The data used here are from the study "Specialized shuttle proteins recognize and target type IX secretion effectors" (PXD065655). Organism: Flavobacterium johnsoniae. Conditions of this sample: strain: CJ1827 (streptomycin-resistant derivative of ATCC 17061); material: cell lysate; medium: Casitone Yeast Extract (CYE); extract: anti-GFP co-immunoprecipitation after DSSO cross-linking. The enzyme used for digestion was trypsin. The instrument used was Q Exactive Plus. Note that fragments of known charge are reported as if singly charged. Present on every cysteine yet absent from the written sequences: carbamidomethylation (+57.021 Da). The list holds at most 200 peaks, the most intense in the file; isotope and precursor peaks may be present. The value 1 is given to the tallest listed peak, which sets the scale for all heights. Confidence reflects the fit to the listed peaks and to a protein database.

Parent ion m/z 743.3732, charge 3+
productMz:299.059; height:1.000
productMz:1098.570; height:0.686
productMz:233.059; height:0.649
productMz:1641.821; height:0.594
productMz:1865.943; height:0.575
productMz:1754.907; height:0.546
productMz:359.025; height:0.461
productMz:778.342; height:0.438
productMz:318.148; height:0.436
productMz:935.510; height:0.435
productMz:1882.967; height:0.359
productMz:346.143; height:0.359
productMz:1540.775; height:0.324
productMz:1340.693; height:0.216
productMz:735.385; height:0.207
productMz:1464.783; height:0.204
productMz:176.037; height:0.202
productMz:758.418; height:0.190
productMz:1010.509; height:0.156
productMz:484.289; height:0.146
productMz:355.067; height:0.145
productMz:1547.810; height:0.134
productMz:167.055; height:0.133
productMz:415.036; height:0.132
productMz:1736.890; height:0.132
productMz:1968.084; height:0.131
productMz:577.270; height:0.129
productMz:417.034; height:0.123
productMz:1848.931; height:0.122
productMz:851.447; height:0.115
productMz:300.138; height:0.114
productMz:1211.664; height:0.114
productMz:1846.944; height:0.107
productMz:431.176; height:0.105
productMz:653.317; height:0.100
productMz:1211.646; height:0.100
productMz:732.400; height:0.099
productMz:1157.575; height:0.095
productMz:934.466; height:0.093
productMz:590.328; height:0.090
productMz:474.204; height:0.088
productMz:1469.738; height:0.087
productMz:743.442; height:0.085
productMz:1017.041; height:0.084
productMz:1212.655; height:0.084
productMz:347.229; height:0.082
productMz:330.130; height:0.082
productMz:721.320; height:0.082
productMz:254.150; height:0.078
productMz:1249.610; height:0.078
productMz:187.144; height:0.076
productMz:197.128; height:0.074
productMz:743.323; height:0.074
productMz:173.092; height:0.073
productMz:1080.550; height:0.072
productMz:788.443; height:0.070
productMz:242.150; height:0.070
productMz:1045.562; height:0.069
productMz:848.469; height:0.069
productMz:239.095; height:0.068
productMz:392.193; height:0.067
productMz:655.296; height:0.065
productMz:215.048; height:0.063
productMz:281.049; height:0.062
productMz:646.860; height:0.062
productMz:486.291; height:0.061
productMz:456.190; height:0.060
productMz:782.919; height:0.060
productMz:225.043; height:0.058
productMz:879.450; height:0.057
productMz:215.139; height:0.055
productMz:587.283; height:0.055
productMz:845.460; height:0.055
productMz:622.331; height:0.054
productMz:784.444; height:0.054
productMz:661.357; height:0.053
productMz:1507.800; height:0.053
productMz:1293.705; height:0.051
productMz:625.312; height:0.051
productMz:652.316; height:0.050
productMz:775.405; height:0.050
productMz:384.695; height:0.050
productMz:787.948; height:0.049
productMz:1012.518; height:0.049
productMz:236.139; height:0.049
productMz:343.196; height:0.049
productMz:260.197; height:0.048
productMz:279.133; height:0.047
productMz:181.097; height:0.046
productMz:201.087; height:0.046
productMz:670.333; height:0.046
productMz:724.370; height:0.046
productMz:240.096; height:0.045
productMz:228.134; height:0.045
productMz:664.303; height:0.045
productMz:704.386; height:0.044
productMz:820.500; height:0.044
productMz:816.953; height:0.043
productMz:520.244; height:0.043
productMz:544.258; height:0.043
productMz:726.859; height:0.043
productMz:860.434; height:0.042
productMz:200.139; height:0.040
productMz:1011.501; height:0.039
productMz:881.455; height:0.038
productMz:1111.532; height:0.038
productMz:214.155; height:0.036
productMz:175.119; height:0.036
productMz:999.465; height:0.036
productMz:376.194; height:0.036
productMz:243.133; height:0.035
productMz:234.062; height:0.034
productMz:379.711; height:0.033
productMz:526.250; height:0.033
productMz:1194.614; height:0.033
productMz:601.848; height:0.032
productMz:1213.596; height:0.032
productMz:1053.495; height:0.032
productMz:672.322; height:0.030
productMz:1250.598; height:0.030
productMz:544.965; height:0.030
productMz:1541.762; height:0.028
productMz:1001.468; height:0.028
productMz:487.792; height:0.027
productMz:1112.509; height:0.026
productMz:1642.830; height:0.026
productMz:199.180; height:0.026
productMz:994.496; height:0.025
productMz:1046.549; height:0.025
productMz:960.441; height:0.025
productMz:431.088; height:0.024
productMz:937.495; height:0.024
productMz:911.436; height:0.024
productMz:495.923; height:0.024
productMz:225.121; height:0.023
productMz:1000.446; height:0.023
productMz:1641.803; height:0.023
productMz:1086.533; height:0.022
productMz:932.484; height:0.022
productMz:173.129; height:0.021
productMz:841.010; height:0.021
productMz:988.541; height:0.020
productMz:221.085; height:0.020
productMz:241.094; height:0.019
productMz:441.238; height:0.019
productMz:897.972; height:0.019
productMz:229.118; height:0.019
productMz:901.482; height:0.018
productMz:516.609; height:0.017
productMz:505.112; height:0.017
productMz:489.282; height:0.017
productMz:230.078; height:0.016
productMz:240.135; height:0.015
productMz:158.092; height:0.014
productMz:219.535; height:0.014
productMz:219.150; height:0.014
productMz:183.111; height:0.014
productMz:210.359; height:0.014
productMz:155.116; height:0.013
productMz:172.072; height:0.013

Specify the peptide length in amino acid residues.
The peptide has 19 residues.

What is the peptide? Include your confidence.
(fo)-M(ox)GLQLTAEEIYSINHHSLK (confidence 0.90)

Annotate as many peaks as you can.
173.092 -> int(TA), 176.037 -> b1, 187.144 -> int(LT-CO), 197.128 -> int(LT-H2O), 200.139 -> int(IN-CO), 201.087 -> int(AE), 214.155 -> int(LQ-CO), 215.048 -> b2-H2O, 215.139 -> int(LT), 225.121 -> int(EI-H2O), 228.134 -> int(IN), 233.059 -> b2, 234.062 -> b2 13C, 242.150 -> int(LQ), 243.133 -> int(EI), 260.197 -> y2, 318.148 -> a3, 330.130 -> int(AEE), 343.196 -> int(QLT), 346.143 -> b3, 347.229 -> y3, 431.176 -> int(TAEE), 456.190 -> b4-H2O, 474.204 -> b4, 484.289 -> y4, 587.283 -> b5, 726.859 -> y12-NH3++, 735.385 -> y6, 848.469 -> y7, 935.510 -> y8, 1080.550 -> y9-H2O, 1098.570 -> y9, 1211.646 -> y10, 1212.655 -> y10 13C, 1340.693 -> y11, 1469.738 -> y12, 1540.775 -> y13, 1641.821 -> y14, 1642.830 -> y14 13C, 1736.890 -> y15-H2O, 1754.907 -> y15, 1865.943 -> y16-NH3, 1882.967 -> y16